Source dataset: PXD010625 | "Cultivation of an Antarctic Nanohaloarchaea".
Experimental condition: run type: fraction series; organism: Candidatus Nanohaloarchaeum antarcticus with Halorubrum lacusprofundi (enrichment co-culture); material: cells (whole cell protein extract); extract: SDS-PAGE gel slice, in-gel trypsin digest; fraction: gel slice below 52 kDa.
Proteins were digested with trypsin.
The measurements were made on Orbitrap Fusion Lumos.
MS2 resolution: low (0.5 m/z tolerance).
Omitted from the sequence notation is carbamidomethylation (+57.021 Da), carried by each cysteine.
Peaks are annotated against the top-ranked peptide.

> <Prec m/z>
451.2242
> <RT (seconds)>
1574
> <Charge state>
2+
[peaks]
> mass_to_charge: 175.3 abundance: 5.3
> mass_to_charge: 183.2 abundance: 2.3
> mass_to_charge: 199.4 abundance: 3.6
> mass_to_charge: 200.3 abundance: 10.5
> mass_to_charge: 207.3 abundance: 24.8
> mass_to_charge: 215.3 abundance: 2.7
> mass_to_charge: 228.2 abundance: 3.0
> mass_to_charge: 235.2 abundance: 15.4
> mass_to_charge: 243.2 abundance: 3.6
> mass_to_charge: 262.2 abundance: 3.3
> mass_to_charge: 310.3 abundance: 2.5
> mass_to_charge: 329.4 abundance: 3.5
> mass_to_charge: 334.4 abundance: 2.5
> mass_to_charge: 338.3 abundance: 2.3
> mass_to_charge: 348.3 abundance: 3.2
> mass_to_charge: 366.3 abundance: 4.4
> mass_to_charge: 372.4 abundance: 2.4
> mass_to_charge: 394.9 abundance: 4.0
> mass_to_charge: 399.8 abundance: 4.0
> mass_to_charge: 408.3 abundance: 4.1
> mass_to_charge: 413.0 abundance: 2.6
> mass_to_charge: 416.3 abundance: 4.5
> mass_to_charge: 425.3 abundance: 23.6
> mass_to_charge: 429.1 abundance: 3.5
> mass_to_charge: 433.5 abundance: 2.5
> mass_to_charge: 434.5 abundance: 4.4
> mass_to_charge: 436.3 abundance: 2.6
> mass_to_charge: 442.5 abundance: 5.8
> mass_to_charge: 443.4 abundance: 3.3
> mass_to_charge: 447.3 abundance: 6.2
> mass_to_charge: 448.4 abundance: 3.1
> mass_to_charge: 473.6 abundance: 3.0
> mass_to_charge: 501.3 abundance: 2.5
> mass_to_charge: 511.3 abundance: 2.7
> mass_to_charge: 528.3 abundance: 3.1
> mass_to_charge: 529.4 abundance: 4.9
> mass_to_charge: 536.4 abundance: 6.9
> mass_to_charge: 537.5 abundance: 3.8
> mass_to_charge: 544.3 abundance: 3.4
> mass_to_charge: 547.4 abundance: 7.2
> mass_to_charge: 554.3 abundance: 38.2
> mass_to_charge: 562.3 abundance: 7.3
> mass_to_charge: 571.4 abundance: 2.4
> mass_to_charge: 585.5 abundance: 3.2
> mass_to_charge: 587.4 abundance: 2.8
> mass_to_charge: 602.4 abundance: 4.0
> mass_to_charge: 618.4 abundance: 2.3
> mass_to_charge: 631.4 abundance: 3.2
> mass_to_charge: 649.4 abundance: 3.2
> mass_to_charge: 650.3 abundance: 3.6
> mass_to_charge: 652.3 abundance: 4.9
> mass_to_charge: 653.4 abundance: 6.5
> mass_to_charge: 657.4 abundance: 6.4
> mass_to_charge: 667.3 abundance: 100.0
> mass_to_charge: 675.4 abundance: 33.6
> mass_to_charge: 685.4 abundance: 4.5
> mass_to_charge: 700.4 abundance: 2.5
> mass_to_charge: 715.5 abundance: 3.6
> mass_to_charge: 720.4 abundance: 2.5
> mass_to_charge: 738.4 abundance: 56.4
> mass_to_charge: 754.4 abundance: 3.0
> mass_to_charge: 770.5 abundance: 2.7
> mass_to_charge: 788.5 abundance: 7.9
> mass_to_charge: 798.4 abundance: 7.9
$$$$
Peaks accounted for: 175.3 -> y1 | 207.3 -> a2 | 235.2 -> b2 | 262.2 -> y2 | 348.3 -> b3 | 408.3 -> y3-NH3 | 425.3 -> y3 | 536.4 -> y4-H2O | 554.3 -> y4 | 649.4 -> y5-H2O | 650.3 -> y5-NH3 | 667.3 -> y5 | 738.4 -> y6
Best hit: YAIEYSR
Confidence: 99%
Also possible: none in contention
Modifications: none; Calculated mass: 900.4341 Da; Intensity explained: 55%; Bonds covered: 6 of 6; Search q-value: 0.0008; Observed mass: 900.434 Da